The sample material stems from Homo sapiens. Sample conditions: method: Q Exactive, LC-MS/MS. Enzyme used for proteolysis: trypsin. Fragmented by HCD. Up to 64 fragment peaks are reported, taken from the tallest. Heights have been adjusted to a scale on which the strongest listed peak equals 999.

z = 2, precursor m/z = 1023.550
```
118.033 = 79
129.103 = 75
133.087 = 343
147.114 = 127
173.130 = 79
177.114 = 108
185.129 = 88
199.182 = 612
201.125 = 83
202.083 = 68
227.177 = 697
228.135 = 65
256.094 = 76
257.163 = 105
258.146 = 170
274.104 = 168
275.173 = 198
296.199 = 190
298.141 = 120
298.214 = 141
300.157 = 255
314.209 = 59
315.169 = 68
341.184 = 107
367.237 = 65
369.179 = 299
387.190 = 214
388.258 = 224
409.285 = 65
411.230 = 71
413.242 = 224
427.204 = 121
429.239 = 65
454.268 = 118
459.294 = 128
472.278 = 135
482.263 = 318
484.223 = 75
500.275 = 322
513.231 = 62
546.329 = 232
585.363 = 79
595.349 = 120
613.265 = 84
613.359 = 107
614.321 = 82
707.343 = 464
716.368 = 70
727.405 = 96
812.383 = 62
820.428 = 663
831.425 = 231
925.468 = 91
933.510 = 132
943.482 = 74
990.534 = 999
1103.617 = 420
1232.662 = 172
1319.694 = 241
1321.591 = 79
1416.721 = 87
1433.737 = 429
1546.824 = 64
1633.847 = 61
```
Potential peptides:
#1 ILADSINSEIGILC[Carbamidomethyl]SALQ[Deamidated]K (prob. 99%)
Calculated mass: 2045.0715 Da; Intensity explained: 71%; Bond coverage: 13 of 18; Organism: Homo sapiens; Neutral mass: 2045.085 Da
Assigned peaks:
129.103: y1-H2O+
147.114: y1+
173.130: int SI-CO
185.129: int LA
199.182: a2+
201.125: int SI
202.083: int NS
227.177: b2+
228.135: int IN
256.094: int ADS-H2O
258.146: y2-H2O+
274.104: int ADS
298.214: b3+
300.157: int LAD
315.169: int SIN
387.190: int LADS
413.242: b4+
472.278: a5+
482.263: b5-H2O+
500.275: b5+
585.363: a6+
595.349: b6-H2O+
613.359: b6+
707.343: y6+
727.405: b7+
820.428: y7+
925.468: b9-H2O+
933.510: y8+
943.482: b9+
990.534: y9+
1103.617: y10+
1232.662: y11+
1319.694: y12+
1416.721: y13-NH3+
1433.737: y13+
1546.824: y14+
1633.847: y15+